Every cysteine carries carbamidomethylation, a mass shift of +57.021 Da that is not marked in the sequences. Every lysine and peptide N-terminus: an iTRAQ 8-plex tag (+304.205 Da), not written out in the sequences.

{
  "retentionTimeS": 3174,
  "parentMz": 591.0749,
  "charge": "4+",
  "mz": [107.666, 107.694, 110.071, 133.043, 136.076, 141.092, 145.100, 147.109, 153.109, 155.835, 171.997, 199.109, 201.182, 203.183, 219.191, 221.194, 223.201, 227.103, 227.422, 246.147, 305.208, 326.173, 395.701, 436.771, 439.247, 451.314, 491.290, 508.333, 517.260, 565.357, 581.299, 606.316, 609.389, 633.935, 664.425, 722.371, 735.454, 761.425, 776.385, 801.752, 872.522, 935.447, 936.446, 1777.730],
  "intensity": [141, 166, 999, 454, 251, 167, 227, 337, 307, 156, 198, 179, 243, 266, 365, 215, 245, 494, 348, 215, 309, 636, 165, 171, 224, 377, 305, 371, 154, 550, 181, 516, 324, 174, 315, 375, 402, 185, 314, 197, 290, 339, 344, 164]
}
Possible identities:
* WDTCAPEVILHAVGGK, 0.99
Modified residues: only the fixed ones
Formula: C92[13C]14H169N27[15N]2O29S
Mass error: -2.8 ppm
Order taken from the database: T3-L10
Assigned peaks: 110.071 imm(H) | 133.043 imm(C(cam)) | 436.771 y6^2 | 451.314 y1 | 491.290 b1 | 508.333 y2 | 565.357 y3 | 606.316 b2 | 664.425 y4 | 735.454 y5 | 872.522 y6

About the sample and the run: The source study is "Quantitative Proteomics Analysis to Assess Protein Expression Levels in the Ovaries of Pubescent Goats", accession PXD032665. The sample was prepared from Capra hircus. Experimental condition: strain: Anhui white goat; material: ovary; itraq mix: prepubertal and pubertal ovaries. The proteins underwent trypsin digestion. Spectra from Q Exactive HF.